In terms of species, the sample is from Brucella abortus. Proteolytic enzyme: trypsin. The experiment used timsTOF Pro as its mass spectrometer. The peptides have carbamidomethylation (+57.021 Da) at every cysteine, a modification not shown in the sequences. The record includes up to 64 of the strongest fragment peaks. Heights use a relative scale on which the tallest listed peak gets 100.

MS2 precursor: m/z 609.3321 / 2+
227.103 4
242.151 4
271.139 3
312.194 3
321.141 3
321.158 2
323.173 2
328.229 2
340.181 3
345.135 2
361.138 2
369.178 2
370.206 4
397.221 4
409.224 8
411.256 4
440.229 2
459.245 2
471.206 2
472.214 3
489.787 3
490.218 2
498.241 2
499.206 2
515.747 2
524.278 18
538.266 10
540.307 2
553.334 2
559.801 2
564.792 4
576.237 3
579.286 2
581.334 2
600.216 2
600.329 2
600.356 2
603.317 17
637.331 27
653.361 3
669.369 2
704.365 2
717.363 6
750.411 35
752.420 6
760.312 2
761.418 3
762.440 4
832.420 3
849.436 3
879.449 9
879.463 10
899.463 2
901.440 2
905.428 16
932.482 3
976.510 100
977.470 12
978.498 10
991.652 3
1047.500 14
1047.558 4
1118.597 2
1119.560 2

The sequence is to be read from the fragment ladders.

From precursor m/z 609.3321 and charge 2+, the neutral mass comes to 1216.650 Da.

The y series goes from the C-terminus, and its starting value is water plus a proton (19.018):
y? 409.224: +390.206 = a gap (residues unknown)
y? 538.266: +129.042 = E
y? 637.331: +99.065 = V
y? 750.411: +113.080 = L/I
y? 879.463: +129.052 = E
y? 976.510: +97.047 = P
y? 1047.558: +71.048 = A
y? 1118.597: +71.039 = A
How far from the last y ion to MH+? 99.06 = V

Starting from a proton (1.007), the b series reads from the N-terminus:
b? 242.151: +241.144 = a gap consistent with L/I + Q
b? 581.334: +339.183 = a gap (residues unknown)

What the steps support is VAAPELVE<390.206>; they leave the rest open. Any L could be I.

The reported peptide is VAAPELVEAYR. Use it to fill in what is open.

- AYR: calculated 390.202, observed 390.206
Whole peptide: calculated 1216.645 Da, measured 1216.650.

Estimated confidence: 99%
Peak labels: 409.224 is y3, 538.266 is y4, 637.331 is y5, 750.411 is y6, 879.463 is y7, 440.229 is y7²⁺, 976.510 is y8, 1047.558 is y9, 524.278 is y9²⁺, 1118.597 is y10, 559.801 is y10²⁺, 242.151 is b3, 581.334 is b6, 321.158 is y2-NH3, 553.334 is a6, 600.329 is precursor-H2O²⁺, 227.103 is internal PE, 369.178 is internal AAPE
Likely interfering peptide: AVAAGMNPMDLK, 2+, precursor 609.30. Ions: 603.317 is y5, 717.363 is y6, 905.428 is y8, 1047.500 is y10